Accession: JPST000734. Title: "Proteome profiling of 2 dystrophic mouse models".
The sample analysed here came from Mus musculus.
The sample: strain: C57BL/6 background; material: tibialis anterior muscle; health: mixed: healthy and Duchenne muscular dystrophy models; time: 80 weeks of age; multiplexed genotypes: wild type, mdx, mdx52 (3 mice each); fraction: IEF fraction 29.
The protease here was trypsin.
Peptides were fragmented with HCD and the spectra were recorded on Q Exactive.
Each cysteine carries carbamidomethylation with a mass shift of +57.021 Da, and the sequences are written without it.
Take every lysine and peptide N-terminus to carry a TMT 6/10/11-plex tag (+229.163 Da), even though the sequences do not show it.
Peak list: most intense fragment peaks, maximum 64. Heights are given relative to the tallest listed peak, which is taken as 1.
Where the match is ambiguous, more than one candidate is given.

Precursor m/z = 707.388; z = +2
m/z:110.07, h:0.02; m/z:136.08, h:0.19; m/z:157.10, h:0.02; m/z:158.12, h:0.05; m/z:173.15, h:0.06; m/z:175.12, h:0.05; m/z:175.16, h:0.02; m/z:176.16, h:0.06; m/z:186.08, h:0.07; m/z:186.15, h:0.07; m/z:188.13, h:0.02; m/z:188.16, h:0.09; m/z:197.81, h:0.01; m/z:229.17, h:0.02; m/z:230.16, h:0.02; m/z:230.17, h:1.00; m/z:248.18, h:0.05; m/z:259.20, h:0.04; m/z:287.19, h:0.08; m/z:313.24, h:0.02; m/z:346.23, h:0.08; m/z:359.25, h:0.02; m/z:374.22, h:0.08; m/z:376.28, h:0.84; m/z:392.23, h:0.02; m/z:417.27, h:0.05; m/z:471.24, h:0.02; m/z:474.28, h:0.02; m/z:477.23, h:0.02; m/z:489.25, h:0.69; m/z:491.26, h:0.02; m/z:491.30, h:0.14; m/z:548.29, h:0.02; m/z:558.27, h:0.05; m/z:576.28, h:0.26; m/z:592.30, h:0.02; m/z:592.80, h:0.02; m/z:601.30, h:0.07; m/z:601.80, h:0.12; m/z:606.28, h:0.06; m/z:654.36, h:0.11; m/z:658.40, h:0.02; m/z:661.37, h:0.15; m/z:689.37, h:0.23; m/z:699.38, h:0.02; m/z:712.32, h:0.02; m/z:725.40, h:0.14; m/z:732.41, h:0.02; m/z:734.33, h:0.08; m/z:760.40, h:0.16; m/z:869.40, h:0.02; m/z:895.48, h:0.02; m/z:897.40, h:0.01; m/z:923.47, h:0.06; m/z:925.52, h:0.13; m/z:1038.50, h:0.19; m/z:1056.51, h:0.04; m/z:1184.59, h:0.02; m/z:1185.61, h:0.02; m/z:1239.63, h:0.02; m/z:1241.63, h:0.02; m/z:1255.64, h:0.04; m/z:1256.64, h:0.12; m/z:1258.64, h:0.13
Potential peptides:
1. GSDSIAYDK: 0.99
Modified residues: only the fixed ones; Chemical formula: C56[13C]8H102N12[15N]2O21; Monoisotopic mass: 1412.7553 Da; Explained intensity: 74%; Backbone bonds with an ion: 8 of 8; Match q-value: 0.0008; Protein match: Alpha-adducin (Add1, Q9QYC0); Neutral mass: 1412.761 Da
Assignments: y1 = 376.28, y2 = 491.30, y3 = 654.36, y4 = 725.40, y6 = 925.52, b1 = 287.19, b2 = 374.22, b3 = 489.25, b4 = 576.28, b5 = 689.37, b6 = 760.40, b7 = 923.47, b8 = 1038.50, y1-NH3 = 359.25, y2-NH3 = 474.28, b3-H2O = 471.24, b4-H2O = 558.27, a1 = 259.20, a2 = 346.23, a4 = 548.29, a5 = 661.37, a6 = 732.41, imm. Y = 136.08, intact tag = 230.17